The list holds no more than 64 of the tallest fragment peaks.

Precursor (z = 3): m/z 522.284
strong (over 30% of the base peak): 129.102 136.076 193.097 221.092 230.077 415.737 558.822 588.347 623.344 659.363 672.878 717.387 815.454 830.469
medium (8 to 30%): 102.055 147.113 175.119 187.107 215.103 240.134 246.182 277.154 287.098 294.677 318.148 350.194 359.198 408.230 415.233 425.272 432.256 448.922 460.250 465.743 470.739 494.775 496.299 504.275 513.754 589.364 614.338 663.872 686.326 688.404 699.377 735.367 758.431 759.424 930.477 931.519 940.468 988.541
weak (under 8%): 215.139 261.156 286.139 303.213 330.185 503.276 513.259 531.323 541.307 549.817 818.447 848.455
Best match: GYVEKGTIEGVERK
Reliability: very strong
Modifications: none; Formula: C68H113N19O23; Calculated monoisotopic mass: 1563.8257 Da; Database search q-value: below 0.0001; Protein match: DNA topoisomerase 1 (topA, F0RCB6); Protein positions: 475-488; Measured neutral mass: 1563.830 Da; Order taken from the database: none
Peak assignments: {"y1+": 147.113, "y2+": 303.213, "y3+": 432.256, "y4+": 531.323, "y5+": 588.347, "y5++": 294.677, "y6+": 717.387, "y6++": 359.198, "y7+": 830.469, "y7++": 415.737, "y8+": 931.519, "y9+": 988.541, "y9++": 494.775, "y10++": 558.822, "y11++": 623.344, "y12++": 672.878, "y12+++": 448.922, "y13+++": 503.276, "b2+": 221.092, "b7+": 735.367, "b8+": 848.455, "y1-H2O+": 129.102, "y3-NH3+": 415.233, "y6-H2O+": 699.377, "y6-H2O++": 350.194, "y10-H2O++": 549.817, "y11-H2O++": 614.338, "y12-H2O++": 663.872, "a2+": 193.097, "int. TI": 215.139, "int. EGV": 286.139, "imm E": 102.055, "imm Y": 136.076}
Likely also present: NDGVYAHIR [z=2] - y1+ 175.119, b2+ 230.077, b3+ 287.098, y4+ 496.299, y5+ 659.363, y6+ 758.431, y7+ 815.454, y8+ 930.477

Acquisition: Species listed for the study: Cellulophaga lytica and Pseudosulfitobacter pseudonitzschiae. Protease: trypsin. The peptide ions were fragmented by HCD; the mass spectrometer was Orbitrap Exploris 480.